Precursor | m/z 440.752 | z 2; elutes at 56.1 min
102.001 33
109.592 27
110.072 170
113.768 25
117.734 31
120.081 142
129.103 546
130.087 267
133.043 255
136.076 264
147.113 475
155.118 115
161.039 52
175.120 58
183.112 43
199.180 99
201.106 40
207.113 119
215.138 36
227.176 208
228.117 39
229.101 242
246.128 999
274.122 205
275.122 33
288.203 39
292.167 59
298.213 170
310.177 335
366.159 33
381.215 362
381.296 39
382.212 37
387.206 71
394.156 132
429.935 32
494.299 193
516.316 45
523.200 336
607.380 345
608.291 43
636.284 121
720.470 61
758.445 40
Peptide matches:
* C(cam)LLLAYK | 0.99
PTMs: carbamidomethylation on C1
Elemental formula: C41H69N9O10S
Backbone bonds with an ion: 6 of 6
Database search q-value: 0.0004
Specificity: one end was not made by the enzyme
What each peak is: 129.103 [y1-H2O], 130.087 [y1-NH3], 133.043 [a1], 136.076 [immonium Y], 147.113 [y1], 199.180 [int. LL-CO], 227.176 [int. LL], 246.128 [a2], 274.122 [b2], 292.167 [y2-H2O], 298.213 [int. LLA], 310.177 [y2], 381.215 [y3], 387.206 [b3], 494.299 [y4], 607.380 [y5], 720.470 [y6]

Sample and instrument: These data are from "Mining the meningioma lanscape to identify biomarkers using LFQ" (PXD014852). The sample material stems from Homo sapiens. Recorded for this sample: material: brain tumor tissue; clinical group: meningioma. Digestion of the proteins employed trypsin. Data were collected with HCD fragmentation on Q Exactive.